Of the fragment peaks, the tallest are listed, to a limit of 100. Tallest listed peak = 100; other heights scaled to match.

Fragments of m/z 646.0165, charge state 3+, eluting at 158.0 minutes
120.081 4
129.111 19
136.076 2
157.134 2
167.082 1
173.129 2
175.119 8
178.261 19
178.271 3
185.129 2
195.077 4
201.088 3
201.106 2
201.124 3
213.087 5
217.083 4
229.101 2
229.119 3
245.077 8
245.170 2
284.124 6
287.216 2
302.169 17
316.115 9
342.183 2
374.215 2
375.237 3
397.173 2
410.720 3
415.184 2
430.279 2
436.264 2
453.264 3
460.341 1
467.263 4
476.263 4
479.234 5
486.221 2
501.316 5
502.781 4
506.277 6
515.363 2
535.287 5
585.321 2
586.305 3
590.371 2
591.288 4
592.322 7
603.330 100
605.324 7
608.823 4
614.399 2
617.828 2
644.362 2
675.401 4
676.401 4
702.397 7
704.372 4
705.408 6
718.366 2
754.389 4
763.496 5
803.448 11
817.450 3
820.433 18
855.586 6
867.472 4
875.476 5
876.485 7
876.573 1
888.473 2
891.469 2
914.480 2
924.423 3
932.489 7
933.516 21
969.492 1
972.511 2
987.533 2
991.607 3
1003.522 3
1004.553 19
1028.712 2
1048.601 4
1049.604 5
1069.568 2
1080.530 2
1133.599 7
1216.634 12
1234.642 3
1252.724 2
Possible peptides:
1. NNIHIIDLAQ(+0.98)TVPMLSR (confidence 0.99)
Formula: C84H142N24O26S
Theoretical neutral mass: 1935.0248 Da
Bonds covered: 12 of 16
Protein match: Small ribosomal subunit protein uS2 (rpsB, Q2K8Y7)
Position in protein: 38-54
Marked peaks: 157.13: internal LA-CO; 173.13: internal TV-CO; 175.12: y1+; 185.13: internal LA; 201.09: internal AQ(+0.98); 201.11: internal PM-CO; 201.12: internal TV; 229.10: internal PM; 229.12: internal ID; 302.17: y5++; 342.18: internal PML; 375.24: y3+; 410.72: b7++; 467.26: b8++; 479.23: b4+; 502.78: b9++; 506.28: y4+; 585.32: y5-H2O+; 586.31: y5-NH3+; 592.32: b5+; 603.33: y5+; 608.82: b11-H2O++; 617.83: b11++; 702.40: y6+; 705.41: b6+; 803.45: y7+; 820.43: b7+; 914.48: y8-H2O+; 932.49: y8+; 933.52: b8+; 987.53: b9-NH3+; 1003.52: y9+; 1004.55: b9+; 1133.60: b10+; 1216.63: b11-H2O+; 1234.64: b11+

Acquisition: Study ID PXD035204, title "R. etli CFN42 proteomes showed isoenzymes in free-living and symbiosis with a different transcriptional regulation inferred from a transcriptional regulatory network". The sample was sourced from Rhizobium etli CFN 42. The digestion used trypsin. Peptides were fragmented with HCD and the spectra were recorded on LTQ.